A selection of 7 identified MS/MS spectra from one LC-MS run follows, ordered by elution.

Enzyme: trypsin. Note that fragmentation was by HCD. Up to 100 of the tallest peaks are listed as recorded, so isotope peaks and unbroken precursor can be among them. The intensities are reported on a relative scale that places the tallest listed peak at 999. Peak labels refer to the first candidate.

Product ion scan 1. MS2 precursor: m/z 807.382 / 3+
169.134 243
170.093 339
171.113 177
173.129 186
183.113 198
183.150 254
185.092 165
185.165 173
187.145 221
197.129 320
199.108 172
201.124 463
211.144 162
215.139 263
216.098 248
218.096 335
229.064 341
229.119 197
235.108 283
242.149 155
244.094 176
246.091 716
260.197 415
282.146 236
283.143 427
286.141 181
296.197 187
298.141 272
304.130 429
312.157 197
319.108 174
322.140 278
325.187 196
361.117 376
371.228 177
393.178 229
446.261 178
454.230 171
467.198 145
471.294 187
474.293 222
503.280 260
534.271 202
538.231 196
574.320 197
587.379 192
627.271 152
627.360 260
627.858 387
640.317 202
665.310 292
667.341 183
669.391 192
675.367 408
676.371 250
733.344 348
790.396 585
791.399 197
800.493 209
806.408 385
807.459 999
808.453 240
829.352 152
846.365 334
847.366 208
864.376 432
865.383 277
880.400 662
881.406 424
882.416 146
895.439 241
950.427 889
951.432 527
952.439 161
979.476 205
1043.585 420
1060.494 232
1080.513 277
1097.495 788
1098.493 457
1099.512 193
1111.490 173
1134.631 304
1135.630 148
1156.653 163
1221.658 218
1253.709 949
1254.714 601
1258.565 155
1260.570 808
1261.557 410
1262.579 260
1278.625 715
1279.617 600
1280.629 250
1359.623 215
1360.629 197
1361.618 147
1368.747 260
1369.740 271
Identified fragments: y2 +IK (260.197) | y4 +NE (503.280) | y5 +A (574.320) | y6 +T (675.367) | y7 +D (790.396) | y8 +C[Carbamidomethyl] (950.427) | y9 +F (1097.495) | y10 +Y (1260.570) | y11 +V (1359.623) | b2 +LS (201.124) | b7 (733.344) | b8 +M (864.376) | b10 +PV (1060.494) | y3-H2O (371.228) | y8-NH3^2 (467.198) | b2-H2O (183.113) | b3-NH3 (312.157) | b8-H2O (846.365) | a2 (173.129) | int(PVV) (296.197) | y6+i (676.371) | y7+i (791.399) | b8-H2O+i (847.366) | b8+i (865.383) | y8+i (951.432) | y8+2i (952.439) | y9+i (1098.493) | y11+i (1360.629)
Potential peptides:
* LSQSTTDMPVVYFC[Carbamidomethyl]DTANEIK picked at isotope +1 (almost certain)

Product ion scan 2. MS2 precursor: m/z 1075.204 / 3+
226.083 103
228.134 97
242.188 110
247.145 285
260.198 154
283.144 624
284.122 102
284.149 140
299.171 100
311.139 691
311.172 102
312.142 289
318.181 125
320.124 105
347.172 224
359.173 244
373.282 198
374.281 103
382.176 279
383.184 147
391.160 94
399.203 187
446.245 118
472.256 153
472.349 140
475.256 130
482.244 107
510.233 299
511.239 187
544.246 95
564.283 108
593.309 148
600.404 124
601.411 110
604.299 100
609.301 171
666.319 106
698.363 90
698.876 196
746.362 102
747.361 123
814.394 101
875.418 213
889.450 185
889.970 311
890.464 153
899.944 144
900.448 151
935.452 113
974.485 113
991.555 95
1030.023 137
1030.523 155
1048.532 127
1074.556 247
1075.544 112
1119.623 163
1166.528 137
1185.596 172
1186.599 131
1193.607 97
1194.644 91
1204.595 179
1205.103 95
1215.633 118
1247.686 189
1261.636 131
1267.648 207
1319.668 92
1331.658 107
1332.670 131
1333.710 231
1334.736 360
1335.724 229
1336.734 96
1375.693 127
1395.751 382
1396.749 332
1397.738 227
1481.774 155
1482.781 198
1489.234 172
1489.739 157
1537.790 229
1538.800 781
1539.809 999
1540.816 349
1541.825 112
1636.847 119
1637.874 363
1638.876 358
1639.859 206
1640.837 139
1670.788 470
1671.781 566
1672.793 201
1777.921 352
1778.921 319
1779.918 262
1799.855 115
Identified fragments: y4 (475.256) | y5 +E (604.299) | y7 +AA (746.362) | y8 +E (875.418) | y9 +V (974.485) | y11 +QL (1215.633) | y15 (1670.788) | y16^2 +K (899.944) | y18^2 +FL (1030.023) | y21^2 +EVV (1193.607) | y23^2 +EF (1331.658) | b2 +FV (247.145) | b3 +A (318.181) | b5-NH3 (544.246) | y7+i (747.361) | y16^2+i (900.448) | y18^2+i (1030.523) | y15+i (1671.781) | y15+2i (1672.793)
Potential peptides:
* FVAENEFEVVFLKPNEDQLVEAAEQAEK picked at isotope +1 (highly likely)

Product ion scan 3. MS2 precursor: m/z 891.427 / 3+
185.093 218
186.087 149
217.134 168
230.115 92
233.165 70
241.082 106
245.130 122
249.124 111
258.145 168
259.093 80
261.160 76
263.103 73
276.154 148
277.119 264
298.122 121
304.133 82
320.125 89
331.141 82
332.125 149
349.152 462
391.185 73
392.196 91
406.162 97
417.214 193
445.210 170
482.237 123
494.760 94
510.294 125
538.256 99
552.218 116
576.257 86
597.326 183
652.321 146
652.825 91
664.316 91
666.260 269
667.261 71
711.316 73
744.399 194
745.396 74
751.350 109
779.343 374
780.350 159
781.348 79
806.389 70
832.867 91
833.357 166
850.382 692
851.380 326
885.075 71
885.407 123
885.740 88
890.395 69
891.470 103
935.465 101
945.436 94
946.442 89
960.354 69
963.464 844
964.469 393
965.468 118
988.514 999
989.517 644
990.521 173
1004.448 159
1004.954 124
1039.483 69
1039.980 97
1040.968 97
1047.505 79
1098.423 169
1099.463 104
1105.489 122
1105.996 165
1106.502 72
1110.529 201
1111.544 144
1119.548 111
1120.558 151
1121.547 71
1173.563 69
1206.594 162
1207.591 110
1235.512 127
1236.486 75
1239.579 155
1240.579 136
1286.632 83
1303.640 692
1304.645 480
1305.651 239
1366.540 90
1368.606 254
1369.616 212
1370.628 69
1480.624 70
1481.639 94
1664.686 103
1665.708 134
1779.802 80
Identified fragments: y4 (510.294) | y5 +S (597.326) | y6 +F (744.399) | y8 +PF (988.514) | y8^2 (494.760) | y9 +M (1119.548) | y10 +S (1206.594) | y11 +P (1303.640) | y11^2 (652.321) | b6 (552.218) | b7 +N (666.260) | b8 +L (779.343) | b9 +A (850.382) | b10 +L (963.464) | b10^2 (482.237) | b11 +F (1110.529) | b12 +E (1239.579) | b13 +E (1368.606) | y11-NH3 (1286.632) | y19-NH3^2 (1120.558) | b9-NH3 (833.357) | b16-H2O (1665.708) | a8 (751.350) | a10 (935.465) | prec-H2O^3 (885.075) | int(PS) (185.093) | int(AGG) (186.087) | int(PF-CO) (217.134) | int(LF-CO) (233.165) | int(EE-H2O) (241.082) | int(PF) (245.130) | int(FE-CO) (249.124) | int(EE) (259.093) | int(LF) (261.160) | int(FE) (277.119) | int(PFF) (392.196) | int(FEE) (406.162) | y11^2+i (652.825) | b7+i (667.261) | y6+i (745.396) | b8+i (780.350) | b8+2i (781.348) | b9+i (851.380) | prec-H2O^3+i (885.407) | prec-H2O^3+2i (885.740) | b10+i (964.469) | b10+2i (965.468) | y8+i (989.517) | y8+2i (990.521) | y10+i (1207.591) | b12+i (1240.579) | y11+i (1304.645) | y11+2i (1305.651) | b13+i (1369.616) | b13+2i (1370.628)
Potential peptides:
* DAGGNHNLALFEEPSMPFFSSYLK picked at isotope +1 (almost certain)

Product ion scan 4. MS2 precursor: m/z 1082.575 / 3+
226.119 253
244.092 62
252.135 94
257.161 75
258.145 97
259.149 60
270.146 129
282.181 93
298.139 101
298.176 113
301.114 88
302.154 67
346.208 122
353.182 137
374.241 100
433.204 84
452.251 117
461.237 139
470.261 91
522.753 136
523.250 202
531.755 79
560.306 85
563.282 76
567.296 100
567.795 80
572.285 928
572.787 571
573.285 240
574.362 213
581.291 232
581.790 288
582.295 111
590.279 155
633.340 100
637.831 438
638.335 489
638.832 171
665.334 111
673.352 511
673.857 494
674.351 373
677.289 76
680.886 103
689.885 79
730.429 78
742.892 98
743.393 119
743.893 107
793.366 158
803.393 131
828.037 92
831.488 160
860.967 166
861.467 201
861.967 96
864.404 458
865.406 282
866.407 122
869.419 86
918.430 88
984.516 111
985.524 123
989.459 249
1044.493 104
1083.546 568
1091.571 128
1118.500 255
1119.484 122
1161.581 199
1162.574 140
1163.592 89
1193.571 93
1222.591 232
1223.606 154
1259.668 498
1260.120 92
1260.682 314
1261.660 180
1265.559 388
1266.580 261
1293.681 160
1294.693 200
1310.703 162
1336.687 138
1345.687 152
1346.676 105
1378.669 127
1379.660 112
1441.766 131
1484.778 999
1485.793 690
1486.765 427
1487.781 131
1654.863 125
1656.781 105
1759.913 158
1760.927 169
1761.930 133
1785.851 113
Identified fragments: y3 +VQK (374.241) | y5 +SI (574.362) | y8 +TGV (831.488) | y10 +EM (1091.571) | y12 +PA (1259.668) | y14 +PQ (1484.778) | y14^2 (742.892) | y16 +GL (1654.863) | y19^2 +AIM (985.524) | b7 (793.366) | b8 +A (864.404) | b10^2 +PT (531.755) | b11 +V (1161.581) | b11^2 (581.291) | b12^2 +L (637.831) | b13 +A (1345.687) | b13^2 (673.352) | b17 (1759.913) | y2-H2O (257.161) | y2-NH3 (258.145) | b10-H2O (1044.493) | b10-H2O^2 (522.753) | b11-H2O^2 (572.285) | b19-NH3^2 (984.516) | int(PQ) (226.119) | int(APT-H2O) (252.135) | int(APT) (270.146) | int(PAL) (282.181) | int(PAE) (298.139) | int(PTV) (298.176) | int(IMG) (302.154) | int(PQPAE) (523.250) | b11-H2O^2+i (572.787) | b11-H2O^2+2i (573.285) | b11^2+i (581.790) | b11^2+2i (582.295) | b12^2+i (638.335) | b12^2+2i (638.832) | b13^2+i (673.857) | y14^2+i (743.393) | y14^2+2i (743.893) | b8+i (865.406) | b8+2i (866.407) | y12+i (1260.682) | y14+i (1485.793) | b17+i (1760.927) | b17+2i (1761.930)
Potential peptides:
* HPALC[Carbamidomethyl]DVAPTVLAIMGLPQPAEMTGVSIVQK picked at isotope +2 (highly likely)

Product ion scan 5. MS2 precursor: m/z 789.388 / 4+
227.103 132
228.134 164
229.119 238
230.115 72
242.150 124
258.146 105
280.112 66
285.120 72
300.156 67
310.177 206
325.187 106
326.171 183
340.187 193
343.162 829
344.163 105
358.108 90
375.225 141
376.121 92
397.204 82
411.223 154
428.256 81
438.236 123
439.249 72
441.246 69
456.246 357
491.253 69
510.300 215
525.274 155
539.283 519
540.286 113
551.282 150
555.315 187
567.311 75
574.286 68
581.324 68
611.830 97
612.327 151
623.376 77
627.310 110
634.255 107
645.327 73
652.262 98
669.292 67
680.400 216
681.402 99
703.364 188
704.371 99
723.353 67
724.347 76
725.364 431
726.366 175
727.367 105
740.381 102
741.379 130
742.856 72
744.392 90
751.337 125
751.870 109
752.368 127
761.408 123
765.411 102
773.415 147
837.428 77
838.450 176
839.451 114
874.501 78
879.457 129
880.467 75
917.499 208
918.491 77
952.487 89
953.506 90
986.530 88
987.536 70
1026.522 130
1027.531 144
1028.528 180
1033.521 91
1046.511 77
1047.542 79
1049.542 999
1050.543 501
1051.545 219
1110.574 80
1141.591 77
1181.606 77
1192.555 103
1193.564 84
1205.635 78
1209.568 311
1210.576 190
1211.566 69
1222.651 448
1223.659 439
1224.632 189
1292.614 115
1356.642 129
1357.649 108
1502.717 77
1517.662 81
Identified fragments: y2 +YK (310.177) | y3 +Q (438.236) | y4 +T (539.283) | y5 +W (725.364) | y6 +L (838.450) | y7 +N (952.487) | y8 +P (1049.542) | y8^2 (525.274) | y9 +C[Carbamidomethyl] (1209.568) | y10 +F (1356.642) | b2 +DL (229.119) | b3 +N (343.162) | b4 +L (456.246) | b5 +V (555.315) | b7 +GE (741.379) | b11 (1110.574) | y9-NH3 (1192.555) | b7-NH3 (724.347) | int(LN) (228.134) | int(QT) (230.115) | int(LQ) (242.150) | int(GEL) (300.156) | int(PNL) (325.187) | b3+i (344.163) | y4+i (540.286) | y5+i (726.366) | y5+2i (727.367) | y6+i (839.451) | y8+i (1050.543) | y8+2i (1051.545) | y9-NH3+i (1193.564) | y9+i (1210.576) | y10+i (1357.649)
Potential peptides:
* DLNLVGELQGAALQTNC[Carbamidomethyl]FC[Carbamidomethyl]PNLWTQYK picked at isotope +1 (almost certain)

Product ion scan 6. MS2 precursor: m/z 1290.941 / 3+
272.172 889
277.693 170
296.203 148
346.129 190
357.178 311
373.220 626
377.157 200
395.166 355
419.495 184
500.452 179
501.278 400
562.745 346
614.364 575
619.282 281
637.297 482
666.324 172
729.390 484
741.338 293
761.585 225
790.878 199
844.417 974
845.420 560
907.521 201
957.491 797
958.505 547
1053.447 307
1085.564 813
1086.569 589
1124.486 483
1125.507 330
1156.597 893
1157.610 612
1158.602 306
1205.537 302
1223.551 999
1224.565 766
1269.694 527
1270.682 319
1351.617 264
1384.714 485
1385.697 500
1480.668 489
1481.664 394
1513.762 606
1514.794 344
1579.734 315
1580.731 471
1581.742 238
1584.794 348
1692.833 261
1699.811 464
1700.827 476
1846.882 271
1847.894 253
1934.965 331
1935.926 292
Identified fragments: y2 +PR (272.172) | y3 +T (373.220) | y4 +Q (501.278) | y5 +L (614.364) | y6 +D (729.390) | y7 +D (844.417) | y8 +L (957.491) | y9 +Q (1085.564) | y10 +A (1156.597) | y11 +L (1269.694) | y12 +D (1384.714) | y13 +E (1513.762) | y14 +A (1584.794) | y15 +D (1699.811) | y16 +F (1846.882) | b3 +EHQ (395.166) | b5 +LE (637.297) | b9 (1053.447) | b10 +A (1124.486) | b10^2 (562.745) | b11 +V (1223.551) | b12 +Q (1351.617) | b13 +E (1480.668) | b14 +V (1579.734) | b15 +L (1692.833) | b17 +NE (1935.926) | b3-H2O (377.157) | b5-H2O (619.282) | b11-H2O (1205.537) | int(VQE) (357.178) | y7+i (845.420) | y9+i (1086.569) | y10+i (1157.610) | b11+i (1224.565) | b13+i (1481.664) | b14+i (1580.731) | b14+2i (1581.742) | y15+i (1700.827) | y16+i (1847.894)
Potential peptides:
* EHQLEATEDAVQEVLNESFDAEDLAQLDDLQTPR picked at isotope +2 (highly likely)
* EHQLEATEDAVQEVLN[Deamidated]ESFDAEDLAQLDDLQTPR picked at isotope +1 (less likely)
Either deamidation, or the instrument picked a heavier isotope.

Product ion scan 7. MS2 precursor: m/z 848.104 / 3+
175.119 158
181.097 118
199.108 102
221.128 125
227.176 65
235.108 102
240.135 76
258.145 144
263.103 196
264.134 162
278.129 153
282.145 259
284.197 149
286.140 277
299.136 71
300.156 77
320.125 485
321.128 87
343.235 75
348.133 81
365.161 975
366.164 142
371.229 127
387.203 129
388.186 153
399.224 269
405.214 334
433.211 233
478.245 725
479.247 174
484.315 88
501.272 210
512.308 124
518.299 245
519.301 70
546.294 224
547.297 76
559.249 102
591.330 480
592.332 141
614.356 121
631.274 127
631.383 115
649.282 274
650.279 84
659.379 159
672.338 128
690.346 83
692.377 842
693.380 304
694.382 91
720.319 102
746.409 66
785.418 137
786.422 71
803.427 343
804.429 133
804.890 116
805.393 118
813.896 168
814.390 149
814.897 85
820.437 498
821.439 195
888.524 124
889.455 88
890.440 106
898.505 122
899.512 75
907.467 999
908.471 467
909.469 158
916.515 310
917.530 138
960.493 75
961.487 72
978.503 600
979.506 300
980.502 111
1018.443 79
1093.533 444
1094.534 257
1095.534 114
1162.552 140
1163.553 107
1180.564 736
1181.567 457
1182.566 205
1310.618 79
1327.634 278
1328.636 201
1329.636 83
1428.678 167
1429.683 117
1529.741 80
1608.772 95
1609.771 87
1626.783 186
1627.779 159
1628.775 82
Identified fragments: y1 +R (175.119) | y2 +C (278.129) | y3 +S (365.161) | y4 +I (478.245) | y5 +L (591.330) | y6 +T (692.377) | y7 +Q (820.437) | y8 +S (907.467) | y9 +A (978.503) | y10 +D (1093.533) | y11 +S (1180.564) | y12 +F (1327.634) | y13 +T (1428.678) | y14 +T (1529.741) | y15 +P (1626.783) | y15^2 (813.896) | b2 +FD (263.103) | b3 +G (320.125) | b4 +L (433.211) | b5 +L (546.294) | b6 +L (659.379) | b7 +S (746.409) | b8 +G (803.427) | b9 +L (916.515) | y3-NH3 (348.133) | y8-H2O (889.455) | y8-NH3 (890.440) | y9-H2O (960.493) | y11-H2O (1162.552) | y12-NH3 (1310.618) | y15-H2O (1608.772) | y15-H2O^2 (804.890) | b8-H2O (785.418) | b9-H2O (898.505) | a2 (235.108) | a4 (405.214) | a5 (518.299) | a6 (631.383) | a9 (888.524) | int(PT-H2O) (181.097) | int(PT) (199.108) | int(LL) (227.176) | int(LSG-H2O) (240.135) | int(LSG) (258.145) | int(PTT-H2O) (282.145) | int(GLL) (284.197) | int(DGL) (286.140) | int(PTT) (300.156) | int(LLSG) (371.229) | int(ASQT) (388.186) | int(DGLL) (399.224) | int(PTTFSD) (649.282) | b3+i (321.128) | y3+i (366.164) | y4+i (479.247) | a5+i (519.301) | b5+i (547.297) | y5+i (592.332) | y6+i (693.380) | y6+2i (694.382) | b8-H2O+i (786.422) | b8+i (804.429) | y15-H2O^2+i (805.393) | y7+i (821.439) | b9-H2O+i (899.512) | y8+i (908.471) | y8+2i (909.469) | y9-H2O+i (961.487) | y9+i (979.506) | y9+2i (980.502) | y10+i (1094.534) | y10+2i (1095.534) | y11-H2O+i (1163.553) | y11+i (1181.567) | y11+2i (1182.566) | y12+i (1328.636) | y12+2i (1329.636) | y13+i (1429.683) | y15-H2O+i (1609.771) | y15+i (1627.779) | y15+2i (1628.775)
Potential peptides:
* FDGLLLSGLPTTFSDASQTLISCR (almost certain)